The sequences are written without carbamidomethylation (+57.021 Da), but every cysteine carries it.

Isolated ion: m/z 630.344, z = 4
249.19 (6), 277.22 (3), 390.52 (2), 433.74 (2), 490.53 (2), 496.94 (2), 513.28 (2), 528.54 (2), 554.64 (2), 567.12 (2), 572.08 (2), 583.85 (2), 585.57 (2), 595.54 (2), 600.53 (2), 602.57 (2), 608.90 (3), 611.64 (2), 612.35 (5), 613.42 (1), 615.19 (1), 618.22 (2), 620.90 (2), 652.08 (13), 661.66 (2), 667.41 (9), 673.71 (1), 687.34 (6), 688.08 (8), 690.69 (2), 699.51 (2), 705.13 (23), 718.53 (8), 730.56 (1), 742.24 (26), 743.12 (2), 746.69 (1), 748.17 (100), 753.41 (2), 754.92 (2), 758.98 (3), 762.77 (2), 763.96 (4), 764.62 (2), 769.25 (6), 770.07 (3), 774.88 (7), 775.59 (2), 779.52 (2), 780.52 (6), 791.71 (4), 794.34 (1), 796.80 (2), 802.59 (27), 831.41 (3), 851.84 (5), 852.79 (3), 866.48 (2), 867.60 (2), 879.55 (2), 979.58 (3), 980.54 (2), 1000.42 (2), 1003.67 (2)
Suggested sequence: LYELSNHLLTINDIVPNK(+8.01)YDK(+8.01)
Estimated confidence: near certain
Chemical formula: C102[13C]12H180N24[15N]4O35; Monoisotopic mass: 2517.3450 Da; Intensity explained: 63%; Cleavages seen: 9 of 20; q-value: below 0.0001; Source protein: DNA repair protein RecN (recN, A0A0H3KCW4); Organism: Staphylococcus aureus
Ion assignments:
| m/z | ion |
|---|---|
| 780.52 | y6 |
| 496.94 | y8^2 |
| 718.53 | y12^2 |
| 774.88 | y13^2 |
| 831.41 | y14^2 |
| 667.41 | y17^3 |
| 705.13 | y18^3 |
| 748.17 | y19^3 |
| 802.59 | y20^3 |
| 277.22 | b2 |
| 763.96 | b13^2 |
| 742.24 | y19-H2O^3 |
| 249.19 | a2 |

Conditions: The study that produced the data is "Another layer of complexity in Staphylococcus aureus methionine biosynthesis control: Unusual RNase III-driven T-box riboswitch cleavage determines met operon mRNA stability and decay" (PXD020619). Sample origin: Staphylococcus aureus subsp. aureus str. Newman. Digestion: trypsin. The experiment used CID for fragmentation. Low-resolution MS/MS; allow 0.5 m/z on fragment masses.